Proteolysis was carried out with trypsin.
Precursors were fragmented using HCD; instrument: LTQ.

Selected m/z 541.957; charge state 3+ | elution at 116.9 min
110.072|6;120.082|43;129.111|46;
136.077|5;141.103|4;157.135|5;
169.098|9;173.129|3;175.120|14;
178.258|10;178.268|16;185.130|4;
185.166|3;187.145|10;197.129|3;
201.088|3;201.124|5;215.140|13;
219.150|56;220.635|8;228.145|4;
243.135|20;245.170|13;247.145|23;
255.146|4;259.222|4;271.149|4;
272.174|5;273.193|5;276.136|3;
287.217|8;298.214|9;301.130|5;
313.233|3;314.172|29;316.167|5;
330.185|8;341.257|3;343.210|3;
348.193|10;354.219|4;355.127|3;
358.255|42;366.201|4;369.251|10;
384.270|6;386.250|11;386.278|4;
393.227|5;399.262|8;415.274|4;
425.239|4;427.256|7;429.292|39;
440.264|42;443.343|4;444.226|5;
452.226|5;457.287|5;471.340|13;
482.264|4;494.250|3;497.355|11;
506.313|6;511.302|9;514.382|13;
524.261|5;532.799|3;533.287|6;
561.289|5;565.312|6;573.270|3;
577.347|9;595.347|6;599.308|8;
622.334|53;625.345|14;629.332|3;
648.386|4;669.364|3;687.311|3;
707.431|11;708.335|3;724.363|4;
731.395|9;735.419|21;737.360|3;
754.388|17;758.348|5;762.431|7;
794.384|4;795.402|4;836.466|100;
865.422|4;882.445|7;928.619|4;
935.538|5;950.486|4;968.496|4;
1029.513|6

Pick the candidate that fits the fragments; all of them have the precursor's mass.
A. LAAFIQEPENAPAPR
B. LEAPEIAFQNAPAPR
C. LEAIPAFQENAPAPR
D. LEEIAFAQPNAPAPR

C.

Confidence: 0.99
Peak labels:
- F immonium, 120.082
- y(1), 175.120
- a(2), 215.140
- y(4) 2+, 220.635
- b(2), 243.135
- y(2)-NH3, 255.146
- y(2), 272.174
- b(3), 314.172
- int PAF, 316.167
- y(3), 343.210
- a(4), 399.262
- b(4), 427.256
- y(4), 440.264
- int PAFQ, 444.226
- y(5), 511.302
- int PAFQE, 573.270
- b(6), 595.347
- y(11) 2+, 599.308
- y(6), 625.345
- int PAFQEN, 687.311
- y(7)-NH3, 737.360
- y(7), 754.388
- y(8)-NH3, 865.422
- y(8), 882.445
- y(9), 1029.513
Probably mixed in: FVTLGLNYR [z=2] - b(2) 247.145, b(3) 348.193, y(3) 452.226, y(4) 565.312, y(5) 622.334, y(6) 735.419, y(7) 836.466, y(8) 935.538